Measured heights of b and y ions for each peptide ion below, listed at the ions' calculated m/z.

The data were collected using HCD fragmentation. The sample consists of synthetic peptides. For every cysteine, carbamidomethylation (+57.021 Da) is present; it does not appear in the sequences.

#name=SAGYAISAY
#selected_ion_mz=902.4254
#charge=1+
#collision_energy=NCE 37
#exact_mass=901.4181
mass	I(rel)	assignment
563.2824	3	b6+
450.1983	47	b5+
379.1612	55	b4+
340.1503	5	y3+
253.1183	35	y2+
216.0979	100	b3+
182.0812	44	y1+
159.0764	66	b2+

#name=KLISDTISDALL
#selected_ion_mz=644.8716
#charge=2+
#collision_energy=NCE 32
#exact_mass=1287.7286
mass	I(rel)	assignment
1157.6412	15	b11+
1044.5571	100	b10+
973.5201	53	b9+
858.4931	6	b8+
771.4611	21	b7+
658.3770	20	b6+
631.3661	4	y6+
557.3293	6	b5+
522.7822	4	b10++
487.2637	6	b9++
429.7502	4	b8++
386.2342	4	b7++
355.2704	11	b3+
329.6921	1	b6++
316.2231	2	y3+
245.1860	25	y2+
242.1863	2	b2+
132.1019	19	y1+

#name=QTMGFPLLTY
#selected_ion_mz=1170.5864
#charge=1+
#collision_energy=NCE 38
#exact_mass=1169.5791
mass	I(rel)	assignment
662.2966	5	b6+
606.3497	32	y5+
565.2439	19	b5+
509.2970	5	y4+
418.1755	59	b4+
396.2129	19	y3+
361.1540	14	b3+
283.1288	100	y2+
230.1135	86	b2+
182.0812	38	y1+

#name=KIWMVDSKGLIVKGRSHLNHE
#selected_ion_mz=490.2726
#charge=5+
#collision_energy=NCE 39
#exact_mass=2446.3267
mass	I(rel)	assignment
1176.6232	14	y10+
1077.5548	19	y9+
949.4598	24	y8+
895.4870	14	y16++
837.9736	14	y15++
794.4575	24	y14++
773.4014	10	b6+
730.4100	52	y13++
701.8993	10	y12++
674.0301	10	y18+++
658.3745	14	b5+
645.3573	33	y11++
636.3627	10	b11++
630.3499	10	y17+++
597.3271	19	y16+++
588.8152	52	y10++
579.8206	10	b10++
559.3061	52	b4+
558.9848	19	y15+++
539.2811	67	y9++
512.2463	10	y4+
487.2758	10	y13+++
475.2336	24	y8++
468.2686	5	y12+++
430.5739	5	y11+++
428.2656	10	b3+
399.1623	29	y3+
392.8793	10	y10+++
285.1194	100	y2+
242.1863	14	b2+
148.0604	52	y1+

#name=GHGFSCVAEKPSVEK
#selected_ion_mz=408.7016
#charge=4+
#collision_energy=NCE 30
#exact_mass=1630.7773
mass	I(rel)	assignment
887.4833	7	y8+
816.4462	8	y7+
745.3086	2	b7+
687.4036	24	y6+
646.2402	33	b6+
559.3086	100	y5+
493.7795	16	y9++
486.2096	20	b5+
462.2558	10	y4+
444.2453	61	y8++
408.7267	18	y7++
399.1775	16	b4+
375.2238	6	y3+
344.2054	11	y6++
323.6237	2	b6++
276.1554	12	y2+
252.1091	15	b3+
243.6084	1	b5++
195.0876	19	b2+
147.1128	30	y1+

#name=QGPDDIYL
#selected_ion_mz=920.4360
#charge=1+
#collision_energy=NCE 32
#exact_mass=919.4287
mass	I(rel)	assignment
792.3774	8	y7+
789.3414	42	b7+
735.3560	33	y6+
638.3032	33	y5+
626.2780	50	b6+
513.1940	100	b5+
398.1670	83	b4+
295.1652	42	y2+
283.1401	17	b3+
186.0873	17	b2+

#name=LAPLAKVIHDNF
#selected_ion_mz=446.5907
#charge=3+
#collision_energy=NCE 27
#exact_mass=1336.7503
mass	I(rel)	assignment
1056.5836	6	y9+
943.4996	22	y8+
872.4625	7	y7+
744.3675	7	y6+
645.2991	6	y5+
612.8404	23	y11++
577.3218	100	y10++
532.2150	12	y4+
528.7955	10	y9++
472.2534	6	y8++
395.1561	3	y3+
282.1812	10	b3+
280.1292	5	y2+
185.1284	30	b2+
166.0863	23	y1+

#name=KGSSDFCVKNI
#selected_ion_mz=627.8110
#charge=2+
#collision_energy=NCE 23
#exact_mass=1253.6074
mass	I(rel)	assignment
1126.5198	13	y10+
1069.4983	3	y9+
1009.4772	48	b9+
982.4662	1	y8+
895.4342	2	y7+
881.3822	62	b8+
782.3138	10	b7+
780.4073	9	y6+
633.3389	5	y5+
622.2831	10	b6+
563.7635	1	y10++
562.2637	100	b10++
505.2422	17	b9++
475.2147	17	b5+
473.3082	5	y4+
441.1947	1	b8++
391.6605	3	b7++
374.2398	33	y3+
360.1878	2	b4+
273.1557	2	b3+
246.1448	59	y2+
186.1237	4	b2+
132.1019	2	y1+

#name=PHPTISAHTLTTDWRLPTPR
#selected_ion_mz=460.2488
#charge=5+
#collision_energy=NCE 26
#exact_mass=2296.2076
mass	I(rel)	assignment
797.4285	5	y13++
728.8990	13	y12++
708.3726	3	b19+++
678.3751	8	y11++
642.3391	2	b17+++
633.3355	4	b6+
622.3391	18	y16+++
621.8331	17	y10++
609.9882	5	b16+++
584.6444	28	y15+++
578.8091	4	b11++
572.2935	6	b15+++
571.3093	19	y9++
546.3035	3	b5+
531.9547	9	y13+++
528.2853	7	b10++
520.7855	23	y8++
471.7432	7	b9++
470.2722	4	y4+
463.2720	100	y7++
433.2194	21	b4+
421.2194	4	b8++
272.1717	13	y2+
235.1190	49	b2+
217.1133	2	b4++
175.1190	5	y1+